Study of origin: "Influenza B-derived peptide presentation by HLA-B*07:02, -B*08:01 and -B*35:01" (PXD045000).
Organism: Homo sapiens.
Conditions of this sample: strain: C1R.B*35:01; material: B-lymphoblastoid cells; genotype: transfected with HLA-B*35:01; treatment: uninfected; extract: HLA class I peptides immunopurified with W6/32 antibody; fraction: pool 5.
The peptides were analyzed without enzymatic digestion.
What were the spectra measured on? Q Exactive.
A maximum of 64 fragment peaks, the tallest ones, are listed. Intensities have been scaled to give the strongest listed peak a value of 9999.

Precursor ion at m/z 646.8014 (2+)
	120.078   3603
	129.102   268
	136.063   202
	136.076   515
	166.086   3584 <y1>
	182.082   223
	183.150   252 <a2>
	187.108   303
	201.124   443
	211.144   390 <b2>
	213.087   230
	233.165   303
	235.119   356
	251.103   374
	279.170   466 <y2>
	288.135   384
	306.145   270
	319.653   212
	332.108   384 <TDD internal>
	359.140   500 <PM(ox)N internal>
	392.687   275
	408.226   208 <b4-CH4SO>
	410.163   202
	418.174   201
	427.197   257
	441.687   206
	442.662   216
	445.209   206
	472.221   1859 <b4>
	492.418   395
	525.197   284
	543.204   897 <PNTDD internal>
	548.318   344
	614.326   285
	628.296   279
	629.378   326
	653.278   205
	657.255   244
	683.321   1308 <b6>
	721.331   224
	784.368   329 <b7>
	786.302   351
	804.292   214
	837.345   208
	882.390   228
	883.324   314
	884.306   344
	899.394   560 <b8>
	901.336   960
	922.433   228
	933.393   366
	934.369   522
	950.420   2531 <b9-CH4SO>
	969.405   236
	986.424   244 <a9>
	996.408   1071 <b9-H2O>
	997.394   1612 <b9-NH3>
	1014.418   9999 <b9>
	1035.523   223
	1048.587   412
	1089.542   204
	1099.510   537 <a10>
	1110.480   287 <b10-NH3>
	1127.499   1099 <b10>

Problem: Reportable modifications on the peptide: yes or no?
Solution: Modified: yes (oxidation on M3).

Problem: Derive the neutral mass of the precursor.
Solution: 1291.588 Da, obtained as 2 × (m/z − 1.00728).

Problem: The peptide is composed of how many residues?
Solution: 11 amino acid residues.

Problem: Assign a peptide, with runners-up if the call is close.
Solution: IPM(ox)NPNTDDLF
Estimated confidence: very high, 98%